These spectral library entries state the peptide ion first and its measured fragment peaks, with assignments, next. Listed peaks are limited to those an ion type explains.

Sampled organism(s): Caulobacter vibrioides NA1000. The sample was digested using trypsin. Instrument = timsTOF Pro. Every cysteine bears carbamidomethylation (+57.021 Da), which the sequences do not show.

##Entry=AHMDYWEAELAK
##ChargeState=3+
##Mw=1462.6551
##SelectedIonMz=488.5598
#mass/charge	RelativeIntensity	annotation
340.145	23.33	b3
460.277	24.51	y4
531.314	43.33	y5
590.241	78.22	a5
618.234	75.88	b5
642.344	13.92	y6-18
660.355	100.00	y6
846.432	11.18	y7
Estimated confidence: 99%

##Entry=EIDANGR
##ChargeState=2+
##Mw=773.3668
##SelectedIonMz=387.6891
#mass/charge	RelativeIntensity	annotation
329.155	7.60	y3-17
340.152	4.27	b3-18
346.181	6.86	y3
400.193	3.58	y4-17
417.221	54.30	y4
514.243	8.89	y5-18
515.221	13.94	y5-17
532.248	100.00	y5
645.329	6.39	y6
Estimated confidence: 99%

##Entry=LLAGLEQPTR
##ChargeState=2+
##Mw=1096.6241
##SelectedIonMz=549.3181
#mass/charge	RelativeIntensity	annotation
227.175	13.01	b2
276.163	4.59	y2
355.228	10.46	b4
436.237	4.44	y8^2
483.266	4.21	y4-18
492.778	4.67	y9^2
501.277	10.61	y4
630.319	44.85	y5
800.431	37.08	y7
871.464	100.00	y8
984.550	10.01	y9
Estimated confidence: 99%